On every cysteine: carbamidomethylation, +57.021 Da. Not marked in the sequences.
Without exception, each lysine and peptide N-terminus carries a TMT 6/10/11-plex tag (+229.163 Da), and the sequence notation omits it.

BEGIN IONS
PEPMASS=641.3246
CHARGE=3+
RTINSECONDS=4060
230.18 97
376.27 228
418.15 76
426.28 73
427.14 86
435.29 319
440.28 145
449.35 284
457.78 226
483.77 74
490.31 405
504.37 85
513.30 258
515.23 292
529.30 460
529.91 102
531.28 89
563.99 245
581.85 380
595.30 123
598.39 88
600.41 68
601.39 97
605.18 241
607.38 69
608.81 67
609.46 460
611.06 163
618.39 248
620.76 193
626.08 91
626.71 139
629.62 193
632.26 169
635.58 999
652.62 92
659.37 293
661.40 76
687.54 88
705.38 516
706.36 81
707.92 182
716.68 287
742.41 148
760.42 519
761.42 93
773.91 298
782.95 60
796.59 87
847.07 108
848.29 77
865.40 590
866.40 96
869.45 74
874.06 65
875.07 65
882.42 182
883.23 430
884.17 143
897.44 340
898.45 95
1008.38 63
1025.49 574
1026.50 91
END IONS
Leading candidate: TSLQTHCCSQNK
Confidence in the match: 0.99
PTMs: only the fixed ones
Monoisotopic mass: 1920.9552 Da
Error: -1.7 ppm
Explained intensity: 66%
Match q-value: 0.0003
Residues whose order the peaks leave open: none
Interpreted peaks: 635.58 = p-18^3+; 865.40 = y5; 1025.49 = y6; 760.42 = b5; 705.38 = y4; 529.30 = b7^2+; 609.46 = b8^2+; 490.31 = y2; 581.85 = y7^2+; 897.44 = b6; 773.91 = b11^2+; 659.37 = b4; 716.68 = b10^2+; 449.35 = b6^2+; 513.30 = y6^2+ or b3-18; 618.39 = y3; 376.27 = y1; 707.92 = b10-18^2+; 632.26 = y8^2+; 742.41 = b5-18; 440.28 = b6-18^2+; 866.40 = y5 iso1; 898.45 = b6 iso1; 761.42 = b5 iso1; 1026.50 = y6 iso1; 531.28 = b3; 796.59 = y11^2+; 504.37 = y6-18^2+; 706.36 = y4 iso1; 418.15 = b2; 1008.38 = y6-17

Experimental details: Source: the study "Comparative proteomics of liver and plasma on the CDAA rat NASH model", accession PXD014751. Species of origin: Rattus norvegicus. Digestion protease: trypsin. MS instrument: Orbitrap Fusion Lumos | fragmentation: CID. Fragments were measured at unit resolution, so match them within 0.5 m/z.